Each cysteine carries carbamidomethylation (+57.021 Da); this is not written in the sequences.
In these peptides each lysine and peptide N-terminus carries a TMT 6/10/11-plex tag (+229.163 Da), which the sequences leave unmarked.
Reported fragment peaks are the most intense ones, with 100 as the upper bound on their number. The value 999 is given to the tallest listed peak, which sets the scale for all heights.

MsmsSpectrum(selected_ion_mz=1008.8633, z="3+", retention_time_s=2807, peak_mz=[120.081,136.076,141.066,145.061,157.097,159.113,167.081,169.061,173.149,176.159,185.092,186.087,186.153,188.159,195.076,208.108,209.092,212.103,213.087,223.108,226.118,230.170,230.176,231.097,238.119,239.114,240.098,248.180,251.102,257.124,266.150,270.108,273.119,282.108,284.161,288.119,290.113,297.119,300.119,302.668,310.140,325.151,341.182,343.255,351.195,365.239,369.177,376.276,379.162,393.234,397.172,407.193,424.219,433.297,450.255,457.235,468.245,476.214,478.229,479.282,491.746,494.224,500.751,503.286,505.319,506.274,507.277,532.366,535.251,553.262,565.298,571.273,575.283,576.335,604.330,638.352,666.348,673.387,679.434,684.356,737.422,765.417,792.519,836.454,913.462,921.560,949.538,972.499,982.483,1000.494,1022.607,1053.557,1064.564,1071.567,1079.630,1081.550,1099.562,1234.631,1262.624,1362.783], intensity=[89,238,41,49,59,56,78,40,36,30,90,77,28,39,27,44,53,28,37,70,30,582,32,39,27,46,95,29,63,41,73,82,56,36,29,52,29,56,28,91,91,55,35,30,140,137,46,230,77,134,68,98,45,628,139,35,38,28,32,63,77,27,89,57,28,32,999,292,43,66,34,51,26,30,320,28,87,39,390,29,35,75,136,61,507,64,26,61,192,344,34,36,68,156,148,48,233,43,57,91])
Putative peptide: YGGPPPDSVYSGQQPSVGTEIFVGK
Estimated confidence: 0.99
Modified residues: only the fixed ones | Elemental formula: C132[13C]8H212N30[15N]2O42 | Calculated mass: 3023.5646 Da | Share of listed intensity explained: 78% | Cleavages seen: 17 of 24 | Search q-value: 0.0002
Fragment matches:
immonium F	120.081
immonium Y	136.076
internal SG	145.061
internal VG	157.097
internal PS-18	167.081
internal PS	185.092
internal GQ	186.087
internal GGP	212.103
internal PD	213.087
internal YS-28	223.108
internal QP	226.118
cleaved tag	230.170
internal TE	231.097
internal YS	251.102
internal QQ	257.124
internal PSV-18	266.150
internal GTE-18	270.108
internal SGQ	273.119
internal PDS-18	282.108
internal PSV	284.161
internal GTE	288.119
internal PDS	300.119
internal PPD	310.140
internal PSVG	341.182
a1	365.239
y1	376.276
b1	393.234
internal PPDS	397.172
internal PPPD	407.193
y2	433.297
b2	450.255
a3	479.282
internal PPPDS	494.224
b3	507.277
y3	532.366
internal PSVGTE	571.273
a4	576.335
b4	604.330
y11-17^2+	673.387
y4	679.434
y5	792.519
b7	913.462
y6	921.560
a8	972.499
b8-18	982.483
b8	1000.494
y7	1022.607
a9	1071.567
y8	1079.630
b9-18	1081.550
b9	1099.562
a10	1234.631
b10	1262.624
y11	1362.783

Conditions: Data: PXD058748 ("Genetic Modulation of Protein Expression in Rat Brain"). The sample originates from Rattus norvegicus. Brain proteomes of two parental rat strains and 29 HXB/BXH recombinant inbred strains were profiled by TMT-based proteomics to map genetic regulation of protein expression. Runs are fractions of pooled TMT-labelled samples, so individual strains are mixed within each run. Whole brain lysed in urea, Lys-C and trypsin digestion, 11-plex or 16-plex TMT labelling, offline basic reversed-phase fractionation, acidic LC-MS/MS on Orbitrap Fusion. Sample conditions: material: whole brain. The peptides come from proteins digested with trypsin. These are HCD spectra acquired on Orbitrap Fusion.